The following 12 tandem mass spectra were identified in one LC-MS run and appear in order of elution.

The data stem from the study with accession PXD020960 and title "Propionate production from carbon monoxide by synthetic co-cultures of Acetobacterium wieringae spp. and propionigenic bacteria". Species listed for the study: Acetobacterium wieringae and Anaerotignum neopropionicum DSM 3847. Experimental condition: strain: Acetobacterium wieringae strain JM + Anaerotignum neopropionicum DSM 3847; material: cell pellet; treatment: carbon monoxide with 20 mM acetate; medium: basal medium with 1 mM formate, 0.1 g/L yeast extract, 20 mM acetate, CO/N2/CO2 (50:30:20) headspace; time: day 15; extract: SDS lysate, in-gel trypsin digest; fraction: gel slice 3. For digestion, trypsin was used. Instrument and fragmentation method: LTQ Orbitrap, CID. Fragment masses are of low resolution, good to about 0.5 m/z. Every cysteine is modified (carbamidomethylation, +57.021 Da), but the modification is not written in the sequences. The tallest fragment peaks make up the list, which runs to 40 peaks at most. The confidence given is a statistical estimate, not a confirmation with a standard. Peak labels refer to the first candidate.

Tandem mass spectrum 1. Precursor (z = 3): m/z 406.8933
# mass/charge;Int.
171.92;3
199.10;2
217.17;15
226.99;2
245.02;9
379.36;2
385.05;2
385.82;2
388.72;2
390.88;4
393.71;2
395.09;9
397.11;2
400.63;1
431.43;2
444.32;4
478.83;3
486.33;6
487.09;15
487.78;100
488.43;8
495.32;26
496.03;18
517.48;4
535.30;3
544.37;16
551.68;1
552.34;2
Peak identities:
a2 or b4^2+: 217.17
b2: 245.02
y8^2+: 444.32
y9-H2O^2+: 478.83
b5-H2O: 486.33
y9^2+: 487.78
y10^2+: 544.37
Candidate sequences:
* MISTAQGNIKR, 90%
Precursor error: +2.5 ppm | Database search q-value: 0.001 | Protein's organism: Anaerotignum neopropionicum

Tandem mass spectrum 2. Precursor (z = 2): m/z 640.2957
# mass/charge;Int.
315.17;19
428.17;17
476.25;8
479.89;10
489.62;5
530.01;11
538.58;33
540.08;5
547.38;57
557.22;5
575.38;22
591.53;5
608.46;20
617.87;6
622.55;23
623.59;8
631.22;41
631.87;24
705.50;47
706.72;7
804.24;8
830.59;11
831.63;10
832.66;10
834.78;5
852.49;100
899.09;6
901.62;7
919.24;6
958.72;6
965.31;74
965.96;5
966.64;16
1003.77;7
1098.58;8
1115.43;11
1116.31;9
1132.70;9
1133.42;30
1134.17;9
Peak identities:
b3: 315.17
b4: 428.17
y4: 476.25
y9^2+: 547.38
b5-H2O: 557.22
b5: 575.38
y5: 591.53
parent-H2O^2+: 631.22
y6: 705.50
b7: 804.24
y7: 852.49
b8: 919.24
y8: 965.31
b10-H2O: 1115.43
b10-H2O isotope: 1116.31
b10: 1133.42
Candidate sequences:
* DAQLM[Oxidation]NDDTIK, 99%
Precursor error: +0.5 ppm | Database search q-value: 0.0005 | Protein's organism: Acetobacterium wieringae

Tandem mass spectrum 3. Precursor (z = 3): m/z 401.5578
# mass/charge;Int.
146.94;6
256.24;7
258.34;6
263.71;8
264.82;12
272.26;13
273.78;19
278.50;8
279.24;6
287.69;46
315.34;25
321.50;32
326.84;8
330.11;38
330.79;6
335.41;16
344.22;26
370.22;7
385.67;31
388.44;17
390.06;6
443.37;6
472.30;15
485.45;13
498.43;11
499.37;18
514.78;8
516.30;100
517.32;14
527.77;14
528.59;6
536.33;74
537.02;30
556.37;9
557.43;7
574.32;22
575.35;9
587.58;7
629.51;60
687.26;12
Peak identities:
b5^2+: 287.69
y5^2+: 315.34
b6-H2O^2+: 335.41
b6^2+: 344.22
y3-H2O: 370.22
y3: 388.44
b8^2+ or y8^2+: 472.30
y4-H2O: 498.43
y4-NH3: 499.37
y4: 516.30
y4 isotope: 517.32
y9^2+: 536.33
b5-H2O: 556.37
b5: 574.32
b5 isotope: 575.35
y5: 629.51
b6: 687.26
Candidate sequences:
* MKNEALQQLK, 99%
Precursor error: +2.2 ppm | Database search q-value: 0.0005 | Protein's organism: Anaerotignum neopropionicum

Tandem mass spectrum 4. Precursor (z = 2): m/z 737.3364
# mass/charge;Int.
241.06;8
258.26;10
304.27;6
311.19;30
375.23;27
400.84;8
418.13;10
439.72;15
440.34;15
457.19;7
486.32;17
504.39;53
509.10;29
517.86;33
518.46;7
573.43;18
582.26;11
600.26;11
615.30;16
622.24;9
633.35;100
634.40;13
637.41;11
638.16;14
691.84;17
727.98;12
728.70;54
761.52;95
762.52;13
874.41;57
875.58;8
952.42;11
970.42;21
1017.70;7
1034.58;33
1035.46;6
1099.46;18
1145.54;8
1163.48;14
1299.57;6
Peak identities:
y2: 304.27
b3: 311.19
y3: 375.23
b4: 440.34
y4: 504.39
y8^2+: 517.86
y9-H2O^2+: 573.43
b5-H2O: 582.26
b5: 600.26
y5-H2O: 615.30
y5: 633.35
y5 isotope: 634.40
y10-H2O^2+: 637.41
parent-H2O^2+: 728.70
y6: 761.52
y6 isotope: 762.52
y7: 874.41
y7 isotope: 875.58
b8-H2O: 952.42
b8: 970.42
y8-NH3: 1017.70
y8: 1034.58
y8 isotope: 1035.46
b9: 1099.46
y9-H2O: 1145.54
y9: 1163.48
b11: 1299.57
Candidate sequences:
* [Gln->pyro-Glu]-QAQECLKEEAER, 99%
Precursor error: +1.1 ppm | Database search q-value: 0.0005 | Protein's organism: Anaerotignum neopropionicum

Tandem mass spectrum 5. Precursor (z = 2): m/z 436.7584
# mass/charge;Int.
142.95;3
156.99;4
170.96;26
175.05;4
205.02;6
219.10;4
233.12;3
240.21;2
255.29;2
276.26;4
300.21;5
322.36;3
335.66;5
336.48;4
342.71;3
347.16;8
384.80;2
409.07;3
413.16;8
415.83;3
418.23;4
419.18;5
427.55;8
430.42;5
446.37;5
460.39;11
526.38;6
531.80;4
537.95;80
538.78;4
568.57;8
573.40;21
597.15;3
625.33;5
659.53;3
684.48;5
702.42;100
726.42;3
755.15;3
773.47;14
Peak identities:
b2: 170.96
y2: 276.26
b3: 300.21
y3: 347.16
b4: 413.16
parent-H2O^2+: 427.55
y4: 460.39
b5: 526.38
y5: 573.40
y6-H2O: 684.48
y6: 702.42
b7: 726.42
y7: 773.47
Candidate sequences:
* VAEILAEK, 99%
Precursor error: +0.9 ppm | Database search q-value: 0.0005

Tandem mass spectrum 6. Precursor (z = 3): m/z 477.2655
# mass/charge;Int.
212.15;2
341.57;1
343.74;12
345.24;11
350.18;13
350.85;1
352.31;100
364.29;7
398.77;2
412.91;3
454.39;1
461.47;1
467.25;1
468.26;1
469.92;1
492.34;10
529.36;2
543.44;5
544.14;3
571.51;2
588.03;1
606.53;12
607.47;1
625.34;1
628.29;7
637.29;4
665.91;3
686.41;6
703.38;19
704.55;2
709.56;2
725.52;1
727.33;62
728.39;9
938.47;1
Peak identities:
y3: 345.24
y6^2+: 352.31
b7^2+: 364.29
b8^2+: 412.91
y4: 492.34
b10^2+: 543.44
y5: 606.53
y5 isotope: 607.47
y11^2+: 637.29
y12^2+: 665.91
y6-NH3: 686.41
y6: 703.38
y6 isotope: 704.55
b7: 727.33
b7 isotope: 728.39
b9: 938.47
Candidate sequences:
* VGVKEDVPNFGLR, 99%
Precursor error: +1.5 ppm | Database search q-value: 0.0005

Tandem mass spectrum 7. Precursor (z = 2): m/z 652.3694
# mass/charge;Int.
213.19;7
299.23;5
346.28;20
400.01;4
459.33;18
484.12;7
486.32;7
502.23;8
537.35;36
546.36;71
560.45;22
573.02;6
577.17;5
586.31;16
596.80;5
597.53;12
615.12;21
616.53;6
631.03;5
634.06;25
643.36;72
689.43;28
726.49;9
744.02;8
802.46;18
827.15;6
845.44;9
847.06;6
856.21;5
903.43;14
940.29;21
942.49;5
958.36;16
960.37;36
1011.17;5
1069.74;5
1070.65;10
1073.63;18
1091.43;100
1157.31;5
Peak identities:
b2: 213.19
y3: 346.28
y4: 459.33
b5-H2O: 484.12
b5: 502.23
y10-H2O^2+: 537.35
y10^2+: 546.36
y5: 560.45
b6: 615.12
parent-H2O^2+: 643.36
y6: 689.43
b7-H2O: 726.49
y7: 802.46
b8: 845.44
y8: 903.43
y9-H2O: 942.49
b9: 958.36
y9: 960.37
y10-H2O: 1073.63
y10: 1091.43
Candidate sequences:
* IVMGTLETIAQK, 99%
Precursor error: +1.9 ppm | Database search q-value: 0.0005 | Protein's organism: Acetobacterium wieringae

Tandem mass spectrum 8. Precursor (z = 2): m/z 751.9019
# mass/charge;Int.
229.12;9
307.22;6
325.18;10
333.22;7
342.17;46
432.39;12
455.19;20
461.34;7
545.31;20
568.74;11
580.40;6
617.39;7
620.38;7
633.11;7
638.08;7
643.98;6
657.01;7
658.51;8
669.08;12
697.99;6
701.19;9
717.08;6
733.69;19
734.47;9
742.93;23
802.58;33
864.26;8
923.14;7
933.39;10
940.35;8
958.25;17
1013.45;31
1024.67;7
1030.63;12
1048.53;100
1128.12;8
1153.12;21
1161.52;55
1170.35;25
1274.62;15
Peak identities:
b2: 229.12
b3-NH3: 325.18
y3: 333.22
b3: 342.17
y4: 432.39
b4: 455.19
y5: 545.31
y12^2+: 638.08
y6: 658.51
b6: 701.19
parent-H2O^2+: 742.93
y8: 802.58
y9: 933.39
b9-H2O: 940.35
b9: 958.25
y10: 1048.53
y11: 1161.52
b11: 1170.35
y12: 1274.62
Candidate sequences:
* NNLIDMGSIIVDAK, 99%
Precursor error: +5.5 ppm | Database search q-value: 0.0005 | Protein's organism: Acetobacterium wieringae

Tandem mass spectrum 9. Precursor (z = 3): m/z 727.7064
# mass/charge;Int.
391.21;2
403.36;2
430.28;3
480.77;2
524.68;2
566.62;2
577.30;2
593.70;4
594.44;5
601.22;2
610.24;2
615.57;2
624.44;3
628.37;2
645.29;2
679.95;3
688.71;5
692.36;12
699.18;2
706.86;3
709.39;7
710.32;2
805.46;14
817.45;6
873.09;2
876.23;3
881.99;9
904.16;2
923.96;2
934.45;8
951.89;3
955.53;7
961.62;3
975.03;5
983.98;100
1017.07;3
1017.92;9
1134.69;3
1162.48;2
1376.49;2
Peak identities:
a4: 391.21
y4: 430.28
y5: 577.30
b11^2+: 624.44
b6-H2O: 645.29
b12-H2O^2+: 679.95
y6: 692.36
y7: 805.46
y14^2+: 817.45
y15^2+: 881.99
y8: 934.45
y16^2+: 955.53
b17^2+: 961.62
y17-H2O^2+: 975.03
y17^2+: 983.98
b18^2+: 1017.92
y10: 1162.48
Candidate sequences:
* TLGFEDLKDDLELDM[Oxidation]IGLK, 99%
Precursor error: +2.3 ppm | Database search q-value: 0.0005 | Protein's organism: Anaerotignum neopropionicum

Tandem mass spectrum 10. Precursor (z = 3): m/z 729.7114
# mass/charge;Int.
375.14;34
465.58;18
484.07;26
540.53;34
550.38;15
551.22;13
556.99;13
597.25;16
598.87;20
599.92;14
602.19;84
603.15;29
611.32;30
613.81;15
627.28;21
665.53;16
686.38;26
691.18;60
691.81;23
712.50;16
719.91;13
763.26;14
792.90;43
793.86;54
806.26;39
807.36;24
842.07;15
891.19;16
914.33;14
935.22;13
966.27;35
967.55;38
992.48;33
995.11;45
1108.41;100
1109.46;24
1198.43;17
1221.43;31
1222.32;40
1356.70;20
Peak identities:
y7^2+: 375.14
y10^2+: 540.53
y11^2+: 597.25
y6: 602.19
y6 isotope: 603.15
b12^2+: 611.32
b13^2+: 691.18
b14^2+: 719.91
b15^2+: 793.86
y8: 806.26
y8 isotope: 807.36
b16^2+: 842.07
b18^2+: 935.22
y9: 966.27
b19^2+: 992.48
b11: 1108.41
b11 isotope: 1109.46
b12: 1221.43
Candidate sequences:
* AGINLLNEGLIICGFPDADGK, 90%
Precursor error: +3.8 ppm | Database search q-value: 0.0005 | Protein's organism: Anaerotignum neopropionicum

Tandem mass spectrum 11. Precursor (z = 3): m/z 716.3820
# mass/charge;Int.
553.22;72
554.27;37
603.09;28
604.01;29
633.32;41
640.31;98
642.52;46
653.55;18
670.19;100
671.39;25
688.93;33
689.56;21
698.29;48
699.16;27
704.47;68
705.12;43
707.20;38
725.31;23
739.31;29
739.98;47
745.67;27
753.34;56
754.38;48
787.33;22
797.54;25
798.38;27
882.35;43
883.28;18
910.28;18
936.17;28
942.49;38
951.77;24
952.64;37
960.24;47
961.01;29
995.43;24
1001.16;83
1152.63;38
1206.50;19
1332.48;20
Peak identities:
y4: 553.22
y10^2+: 603.09
b12^2+: 633.32
y5: 640.31
b13-H2O^2+: 688.93
b13^2+: 698.29
y13^2+: 739.31
b14-H2O^2+: 745.67
y6: 753.34
y14-NH3^2+ or y14-H2O^2+: 787.33
b15^2+: 798.38
y7: 882.35
y7 isotope: 883.28
y16^2+: 910.28
b9: 942.49
y17^2+: 960.24
y8: 995.43
b18^2+: 1001.16
b11: 1152.63
Candidate sequences:
* NLTDLIGNTPLLELSNYEK, 99%
Precursor error: +3.9 ppm | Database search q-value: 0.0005

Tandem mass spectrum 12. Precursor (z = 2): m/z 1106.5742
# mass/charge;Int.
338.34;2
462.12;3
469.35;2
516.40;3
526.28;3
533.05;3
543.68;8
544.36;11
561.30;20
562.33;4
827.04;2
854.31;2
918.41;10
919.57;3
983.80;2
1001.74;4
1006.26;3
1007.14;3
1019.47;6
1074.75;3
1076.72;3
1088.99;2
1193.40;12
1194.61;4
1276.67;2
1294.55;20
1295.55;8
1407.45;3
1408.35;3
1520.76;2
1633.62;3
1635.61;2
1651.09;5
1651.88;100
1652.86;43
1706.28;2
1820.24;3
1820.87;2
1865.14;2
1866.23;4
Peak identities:
b4: 462.12
a5: 533.05
b5-NH3: 544.36
b5: 561.30
b5 isotope: 562.33
b8: 918.41
b8 isotope: 919.57
b9: 1019.47
b10: 1076.72
y11: 1193.40
y12-H2O: 1276.67
y12: 1294.55
y12 isotope: 1295.55
b13: 1407.45
b14: 1520.76
y15-H2O: 1633.62
b15: 1635.61
y15: 1651.88
y15 isotope: 1652.86
y17: 1865.14
Candidate sequences:
* SLM[Oxidation]NVPFITGSDELDALFVK, 90%
Precursor error: +9.3 ppm | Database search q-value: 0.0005 | Protein's organism: Acetobacterium wieringae